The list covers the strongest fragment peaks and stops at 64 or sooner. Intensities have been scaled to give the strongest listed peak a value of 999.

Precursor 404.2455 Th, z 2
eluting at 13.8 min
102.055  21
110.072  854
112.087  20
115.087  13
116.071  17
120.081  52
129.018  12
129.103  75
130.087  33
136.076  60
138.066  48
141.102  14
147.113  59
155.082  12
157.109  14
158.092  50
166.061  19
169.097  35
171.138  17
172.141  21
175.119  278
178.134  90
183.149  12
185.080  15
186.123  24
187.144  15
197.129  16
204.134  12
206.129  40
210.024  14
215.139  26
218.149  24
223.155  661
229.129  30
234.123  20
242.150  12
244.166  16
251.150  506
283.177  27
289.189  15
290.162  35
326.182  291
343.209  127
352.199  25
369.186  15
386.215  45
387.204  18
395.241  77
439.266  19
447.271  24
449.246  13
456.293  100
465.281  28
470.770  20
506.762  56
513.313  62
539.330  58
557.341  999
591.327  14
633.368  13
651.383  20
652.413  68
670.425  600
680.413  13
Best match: HLTLPAR (99%)
Calculated monoisotopic mass: 806.4763 Da
Precursor mass error: +0.2 ppm
Share of listed intensity explained: 82%
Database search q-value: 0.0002
From protein: SpoOM-related protein (VC_0039, Q9KVV0)
Position in protein: 256-262
Order not shown by the fragments: P5-A6
Interpreted peaks:
557.341,y5
110.072,imm(H)
223.155,a2
670.425,y6
251.150,b2
326.182,y3-NH3
175.119,y1
343.209,y3
456.293,y4
395.241,parent-H2O 2+
652.413,y6-H2O
539.330,y5-H2O
158.092,y1-NH3
169.097,int(PA)
229.129,y2-NH3
465.281,b4
215.139,int(LT)
352.199,b3
447.271,b4-H2O
112.087,imm(R-NH3)
439.266,y4-NH3
197.129,int(LT-H2O)
187.144,int(LT-CO)
157.109,y1-H2O
141.102,int(PA-CO)
633.368,b6

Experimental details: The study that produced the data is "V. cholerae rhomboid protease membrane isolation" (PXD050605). Biological source: Vibrio cholerae O1 biovar El Tor str. N16961. Conditions of this sample: strain: N16961; material: membrane fraction; fraction: gel band 10. Proteolysis: trypsin. MS used: Orbitrap Fusion Lumos.